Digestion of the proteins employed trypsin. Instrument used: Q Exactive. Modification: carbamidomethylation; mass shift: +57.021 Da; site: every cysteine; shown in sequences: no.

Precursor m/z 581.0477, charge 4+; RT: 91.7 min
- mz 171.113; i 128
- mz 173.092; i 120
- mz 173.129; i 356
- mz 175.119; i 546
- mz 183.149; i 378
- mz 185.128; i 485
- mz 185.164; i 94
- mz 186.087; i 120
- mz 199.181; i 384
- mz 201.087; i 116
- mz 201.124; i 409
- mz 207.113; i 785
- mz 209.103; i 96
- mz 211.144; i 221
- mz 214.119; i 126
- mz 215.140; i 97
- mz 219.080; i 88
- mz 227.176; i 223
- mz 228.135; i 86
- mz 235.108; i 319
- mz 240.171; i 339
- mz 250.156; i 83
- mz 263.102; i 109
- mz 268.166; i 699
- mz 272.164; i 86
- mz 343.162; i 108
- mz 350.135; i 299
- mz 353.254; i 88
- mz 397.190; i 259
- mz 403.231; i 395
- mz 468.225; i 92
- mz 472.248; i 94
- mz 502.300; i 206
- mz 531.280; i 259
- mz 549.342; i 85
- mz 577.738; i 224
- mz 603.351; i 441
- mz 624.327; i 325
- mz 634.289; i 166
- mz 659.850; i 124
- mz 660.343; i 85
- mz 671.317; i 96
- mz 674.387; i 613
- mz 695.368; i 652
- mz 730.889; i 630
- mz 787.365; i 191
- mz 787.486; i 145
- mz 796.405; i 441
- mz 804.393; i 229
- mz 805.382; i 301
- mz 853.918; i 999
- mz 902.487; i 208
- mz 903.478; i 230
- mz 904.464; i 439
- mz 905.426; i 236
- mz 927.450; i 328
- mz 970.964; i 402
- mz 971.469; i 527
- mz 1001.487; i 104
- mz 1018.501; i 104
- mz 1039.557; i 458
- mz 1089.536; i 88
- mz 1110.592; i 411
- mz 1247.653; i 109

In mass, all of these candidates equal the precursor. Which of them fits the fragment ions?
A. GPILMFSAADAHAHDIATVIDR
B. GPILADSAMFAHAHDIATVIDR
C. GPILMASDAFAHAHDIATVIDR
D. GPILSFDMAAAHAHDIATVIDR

The answer is D.

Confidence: near certain, 99%
Ions assigned: 175.119 = y(1); 403.231 = y(3); 502.300 = y(4); 603.351 = y(5); 674.387 = y(6); 902.487 = y(8); 1039.557 = y(9); 1110.592 = y(10); 1247.653 = y(11); 624.327 = y(11)(2+); 659.850 = y(12)(2+); 695.368 = y(13)(2+); 730.889 = y(14)(2+); 796.405 = y(15)(2+); 531.280 = y(15)(3+); 853.918 = y(16)(2+); 927.450 = y(17)(2+); 970.964 = y(18)(2+); 268.166 = b(3); 1018.501 = y(19)-18(2+); 250.156 = b(3)-18; 240.171 = a(3); 173.092 = internal-AT; 173.129 = internal-LS-28; 183.149 = internal-PI-28; 185.128 = internal-IA; 199.181 = internal-IL-28; 201.124 = internal-LS; 207.113 = internal-SF-28; 209.103 = internal-AH; 211.144 = internal-PI; 214.119 = internal-AAA; 227.176 = internal-IL; 235.108 = internal-SF; 263.102 = internal-FD; 272.164 = internal-ATV; 350.135 = internal-SFD; 971.469 = y(18)(2+) isotope